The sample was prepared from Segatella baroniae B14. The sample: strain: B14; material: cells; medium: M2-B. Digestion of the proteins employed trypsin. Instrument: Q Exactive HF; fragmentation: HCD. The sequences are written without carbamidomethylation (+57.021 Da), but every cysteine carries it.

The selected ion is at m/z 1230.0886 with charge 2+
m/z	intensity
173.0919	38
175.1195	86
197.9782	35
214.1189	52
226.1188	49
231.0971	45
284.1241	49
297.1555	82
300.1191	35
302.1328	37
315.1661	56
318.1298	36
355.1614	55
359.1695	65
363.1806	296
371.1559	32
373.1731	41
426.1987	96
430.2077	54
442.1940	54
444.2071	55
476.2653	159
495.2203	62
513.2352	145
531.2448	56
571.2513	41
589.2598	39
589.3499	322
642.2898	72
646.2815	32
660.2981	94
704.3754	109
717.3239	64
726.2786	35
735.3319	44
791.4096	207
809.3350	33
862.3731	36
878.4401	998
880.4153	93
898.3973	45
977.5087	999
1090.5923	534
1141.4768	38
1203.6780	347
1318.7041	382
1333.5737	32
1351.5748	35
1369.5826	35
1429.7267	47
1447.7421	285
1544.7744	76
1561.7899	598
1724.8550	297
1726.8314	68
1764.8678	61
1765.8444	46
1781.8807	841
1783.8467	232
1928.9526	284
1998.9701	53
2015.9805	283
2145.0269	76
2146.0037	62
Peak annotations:
y1: 175.1195
y3: 363.1806
y4: 476.2653
y5: 589.3499
y6: 704.3754
y7: 791.4096
y8: 878.4401
y9: 977.5087
y10: 1090.5923
y11: 1203.6780
y12: 1318.7041
y13: 1447.7421
y14: 1561.7899
y15: 1724.8550
y16: 1781.8807
y17: 1928.9526
y18: 2015.9805
y19: 2145.0269
b3: 214.1189
b4: 315.1661
b5: 444.2071
b6: 531.2448
b8: 735.3319
b9: 898.3973
b11: 1141.4768
b13: 1369.5826
y13-H2O: 1429.7267
y14-NH3: 1544.7744
b4-H2O: 297.1555
b5-H2O: 426.1987
b6-H2O: 513.2352
b7-H2O: 660.2981
b8-H2O: 717.3239
b13-H2O: 1351.5748
AT internal: 173.0919
TE internal: 231.0971
ATE-H2O internal: 284.1241
TES-H2O internal: 300.1191
ATE internal: 302.1328
TES internal: 318.1298
AATE internal: 373.1731
Peptide: AAATESFGYNEDLIVSSDIIGMR, very high, 99%
PTMs: none | Formula: C106H167N27O38S | Matched intensity: 86% | Bonds covered: 19 of 22 | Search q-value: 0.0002 | From protein: Glyceraldehyde-3-phosphate dehydrogenase (gap, D8DZJ1) | Location: 271-293 | Measured neutral mass: 2458.163 Da | Stretches of unproven order: G21-M22